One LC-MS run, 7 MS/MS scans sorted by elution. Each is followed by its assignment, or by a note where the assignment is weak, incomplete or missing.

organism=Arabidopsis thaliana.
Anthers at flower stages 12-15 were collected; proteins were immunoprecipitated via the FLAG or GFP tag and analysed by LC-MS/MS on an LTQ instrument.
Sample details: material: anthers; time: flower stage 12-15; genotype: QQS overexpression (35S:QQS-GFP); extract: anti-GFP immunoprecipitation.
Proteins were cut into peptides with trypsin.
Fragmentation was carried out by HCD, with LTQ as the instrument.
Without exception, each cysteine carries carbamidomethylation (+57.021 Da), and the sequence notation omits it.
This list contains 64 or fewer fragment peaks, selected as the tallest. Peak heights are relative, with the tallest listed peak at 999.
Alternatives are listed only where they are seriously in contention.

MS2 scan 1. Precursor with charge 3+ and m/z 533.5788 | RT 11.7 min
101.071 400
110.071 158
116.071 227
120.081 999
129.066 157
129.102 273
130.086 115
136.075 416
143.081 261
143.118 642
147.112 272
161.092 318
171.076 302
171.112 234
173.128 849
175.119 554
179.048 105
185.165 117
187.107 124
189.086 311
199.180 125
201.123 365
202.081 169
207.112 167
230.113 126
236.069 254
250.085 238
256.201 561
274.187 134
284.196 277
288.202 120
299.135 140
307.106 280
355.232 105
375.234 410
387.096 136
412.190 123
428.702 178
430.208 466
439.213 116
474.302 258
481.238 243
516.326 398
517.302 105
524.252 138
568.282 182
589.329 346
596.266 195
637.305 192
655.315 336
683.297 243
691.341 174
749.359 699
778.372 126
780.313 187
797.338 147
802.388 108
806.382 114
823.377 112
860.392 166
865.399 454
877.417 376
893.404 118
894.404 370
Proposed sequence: GRPEAGSFNSN(deam)GGGYK
Confidence in the match: fairly confident
Intensity explained: 23%
Precursor neutral mass: 1597.715 Da
Annotation:
| m/z | ion |
|---|---|
| 120.081 | imm. F |
| 129.102 | y1-H2O |
| 130.086 | y1-NH3 |
| 136.075 | imm. Y |
| 147.112 | y1 |
| 481.238 | y5 |
| 568.282 | b6 |
| 596.266 | y6 |
| 637.305 | b7-H2O |
| 655.315 | b7 |
| 683.297 | y7 |
| 780.313 | y8-NH3 |
| 797.338 | y8 |
| 802.388 | b8 |

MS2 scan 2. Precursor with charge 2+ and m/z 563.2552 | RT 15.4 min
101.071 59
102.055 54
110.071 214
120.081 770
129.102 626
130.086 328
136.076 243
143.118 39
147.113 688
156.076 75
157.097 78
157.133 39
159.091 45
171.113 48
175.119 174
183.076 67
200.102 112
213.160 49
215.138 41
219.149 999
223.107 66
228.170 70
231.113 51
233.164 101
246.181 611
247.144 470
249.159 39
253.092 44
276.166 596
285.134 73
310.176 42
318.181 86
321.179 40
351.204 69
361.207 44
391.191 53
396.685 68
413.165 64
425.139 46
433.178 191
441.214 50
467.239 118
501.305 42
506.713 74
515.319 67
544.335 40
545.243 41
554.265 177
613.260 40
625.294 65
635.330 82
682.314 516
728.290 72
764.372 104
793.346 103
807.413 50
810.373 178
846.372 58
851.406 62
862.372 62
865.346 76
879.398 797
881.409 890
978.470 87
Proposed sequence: IFHDGDMYK
Confidence in the match: confident
Intensity explained: 31%
Precursor neutral mass: 1124.496 Da
Cleavage: one end was not made by the enzyme
Annotation:
| m/z | ion |
|---|---|
| 110.071 | imm. H |
| 120.081 | imm. F |
| 129.102 | y1-H2O |
| 130.086 | y1-NH3 |
| 136.076 | imm. Y |
| 147.113 | y1 |
| 233.164 | a2 |
| 310.176 | y2 |
| 425.139 | internal HDGD |
| 433.178 | y7²⁺ |
| 441.214 | y3 |
| 506.713 | y8²⁺ |
| 613.260 | y5 |
| 728.290 | y6 |
| 865.346 | y7 |

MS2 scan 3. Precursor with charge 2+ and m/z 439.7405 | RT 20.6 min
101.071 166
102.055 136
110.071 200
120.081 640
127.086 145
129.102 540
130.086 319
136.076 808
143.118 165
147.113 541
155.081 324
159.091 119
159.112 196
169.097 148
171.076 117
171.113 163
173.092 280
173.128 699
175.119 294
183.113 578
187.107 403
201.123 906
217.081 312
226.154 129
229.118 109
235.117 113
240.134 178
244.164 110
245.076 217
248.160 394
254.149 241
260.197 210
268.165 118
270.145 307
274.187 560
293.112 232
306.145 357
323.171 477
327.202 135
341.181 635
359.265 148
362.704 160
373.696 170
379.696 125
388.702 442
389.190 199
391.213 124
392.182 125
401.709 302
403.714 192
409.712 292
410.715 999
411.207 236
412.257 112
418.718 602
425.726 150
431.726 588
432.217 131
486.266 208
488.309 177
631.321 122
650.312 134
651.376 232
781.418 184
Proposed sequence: PGPHLETK
Confidence in the match: leaning
Precursor neutral mass: 877.466 Da
Annotation:
| m/z | ion |
|---|---|
| 102.055 | imm. E |
| 110.071 | imm. H |
| 127.086 | a2 |
| 129.102 | y1-H2O |
| 130.086 | y1-NH3 |
| 147.113 | y1 |
| 155.081 | b2 |
| 248.160 | y2 |
| 362.704 | y6²⁺ |
| 389.190 | b4 |
| 391.213 | y7²⁺ |
| 631.321 | b6 |
| 781.418 | y7 |

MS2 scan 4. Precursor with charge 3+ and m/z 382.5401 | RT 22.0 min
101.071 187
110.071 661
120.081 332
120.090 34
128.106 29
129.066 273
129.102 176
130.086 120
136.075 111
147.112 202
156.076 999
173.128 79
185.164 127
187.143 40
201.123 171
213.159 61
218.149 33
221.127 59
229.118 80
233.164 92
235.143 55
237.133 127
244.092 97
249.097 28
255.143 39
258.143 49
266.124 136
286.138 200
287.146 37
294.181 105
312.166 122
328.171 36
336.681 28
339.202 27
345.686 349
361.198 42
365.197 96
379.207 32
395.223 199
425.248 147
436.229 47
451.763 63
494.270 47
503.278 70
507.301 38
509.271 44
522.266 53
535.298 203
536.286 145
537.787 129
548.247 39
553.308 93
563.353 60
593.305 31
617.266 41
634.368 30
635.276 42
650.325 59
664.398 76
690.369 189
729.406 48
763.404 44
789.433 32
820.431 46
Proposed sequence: AGDLVHQIGVH
Confidence in the match: confident
Intensity explained: 64%
Precursor neutral mass: 1144.598 Da
Cleavage: one end was not made by the enzyme
Annotation:
| m/z | ion |
|---|---|
| 101.071 | a2 |
| 110.071 | imm. H |
| 129.066 | b2 |
| 156.076 | y1 |
| 185.164 | internal LV-CO |
| 201.123 | internal DL-CO |
| 213.159 | internal LV |
| 229.118 | internal DL |
| 237.133 | y2-H2O |
| 244.092 | b3 |
| 255.143 | y2 |
| 266.124 | internal HQ |
| 286.138 | internal GDL |
| 312.166 | y3 |
| 345.686 | y6²⁺ |
| 379.207 | internal HQI |
| 395.223 | y7²⁺ |
| 425.248 | y4 |
| 436.229 | internal HQIG |
| 451.763 | y8²⁺ |
| 509.271 | y9²⁺ |
| 536.286 | y5-NH3 |
| 537.787 | y10²⁺ |
| 553.308 | y5 |
| 593.305 | b6 |
| 690.369 | y6 |
| 789.433 | y7 |

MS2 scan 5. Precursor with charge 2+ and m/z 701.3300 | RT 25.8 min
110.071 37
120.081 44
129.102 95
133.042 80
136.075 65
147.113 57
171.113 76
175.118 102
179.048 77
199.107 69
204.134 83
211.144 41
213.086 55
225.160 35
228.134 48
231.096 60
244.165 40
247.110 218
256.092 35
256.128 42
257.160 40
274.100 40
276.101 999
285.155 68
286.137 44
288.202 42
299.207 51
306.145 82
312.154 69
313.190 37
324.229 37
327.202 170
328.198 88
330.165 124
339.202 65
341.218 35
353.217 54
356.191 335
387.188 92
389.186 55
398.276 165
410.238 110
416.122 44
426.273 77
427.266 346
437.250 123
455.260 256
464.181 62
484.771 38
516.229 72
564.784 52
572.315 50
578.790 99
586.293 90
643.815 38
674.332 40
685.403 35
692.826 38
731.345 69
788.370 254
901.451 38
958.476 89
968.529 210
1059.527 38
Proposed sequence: EDPTGLGGPLCER picked at isotope +1
Confidence in the match: fairly confident
Intensity explained: 13%
Precursor neutral mass: 1400.645 Da (M+1 peak)
Annotation:
| m/z | ion |
|---|---|
| 133.042 | imm. C(cam) |
| 175.118 | y1 |
| 578.790 | y11²⁺ |
| 674.332 | y5 |
| 731.345 | y6 |
| 788.370 | y7 |
| 901.451 | y8 |
| 958.476 | y9 |
| 1059.527 | y10 |

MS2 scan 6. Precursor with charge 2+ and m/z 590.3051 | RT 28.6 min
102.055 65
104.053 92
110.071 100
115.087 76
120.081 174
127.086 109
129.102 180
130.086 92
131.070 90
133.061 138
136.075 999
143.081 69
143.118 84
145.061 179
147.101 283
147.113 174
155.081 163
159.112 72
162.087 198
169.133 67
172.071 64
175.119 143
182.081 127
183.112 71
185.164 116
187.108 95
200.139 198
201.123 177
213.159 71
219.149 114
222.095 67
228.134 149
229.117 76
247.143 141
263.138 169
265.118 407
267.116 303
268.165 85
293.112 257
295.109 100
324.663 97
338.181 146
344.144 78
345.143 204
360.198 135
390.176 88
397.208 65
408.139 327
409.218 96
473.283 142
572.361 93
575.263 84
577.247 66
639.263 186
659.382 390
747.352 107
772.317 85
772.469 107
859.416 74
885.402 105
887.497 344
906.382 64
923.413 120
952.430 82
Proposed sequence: YEDISVLGQR
Confidence in the match: confident
Intensity explained: 35%
Precursor neutral mass: 1178.596 Da
Annotation:
| m/z | ion |
|---|---|
| 102.055 | imm. E |
| 136.075 | imm. Y |
| 175.119 | y1 |
| 265.118 | a2 |
| 293.112 | b2 |
| 360.198 | y3 |
| 408.139 | b3 |
| 473.283 | y4 |
| 659.382 | y6 |
| 772.469 | y7 |
| 859.416 | b8-H2O |
| 887.497 | y8 |

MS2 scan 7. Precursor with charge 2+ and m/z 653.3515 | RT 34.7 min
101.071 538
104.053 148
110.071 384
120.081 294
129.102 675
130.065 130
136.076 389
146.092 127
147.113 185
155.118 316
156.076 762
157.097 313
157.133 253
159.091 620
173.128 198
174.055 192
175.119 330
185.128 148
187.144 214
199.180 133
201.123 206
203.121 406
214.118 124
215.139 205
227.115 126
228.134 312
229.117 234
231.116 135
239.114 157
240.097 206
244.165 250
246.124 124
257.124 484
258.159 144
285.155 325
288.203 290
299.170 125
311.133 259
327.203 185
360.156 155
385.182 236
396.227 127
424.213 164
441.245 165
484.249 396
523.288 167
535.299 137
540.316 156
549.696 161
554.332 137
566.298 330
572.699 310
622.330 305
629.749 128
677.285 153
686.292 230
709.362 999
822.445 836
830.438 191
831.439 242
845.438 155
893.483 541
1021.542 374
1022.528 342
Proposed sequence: GVQQAISSAAAFR
Confidence in the match: confident
Intensity explained: 38%
Precursor neutral mass: 1304.688 Da
Annotation:
| m/z | ion |
|---|---|
| 101.071 | imm. Q |
| 120.081 | imm. F |
| 129.102 | a2 |
| 157.097 | b2 |
| 175.119 | y1 |
| 214.118 | internal AAA |
| 285.155 | b3 |
| 441.245 | internal QQAI |
| 484.249 | b5 |
| 535.299 | y5 |
| 566.298 | y11-H2O²⁺ |
| 622.330 | y6 |
| 709.362 | y7 |
| 822.445 | y8 |
| 893.483 | y9 |
| 1021.542 | y10 |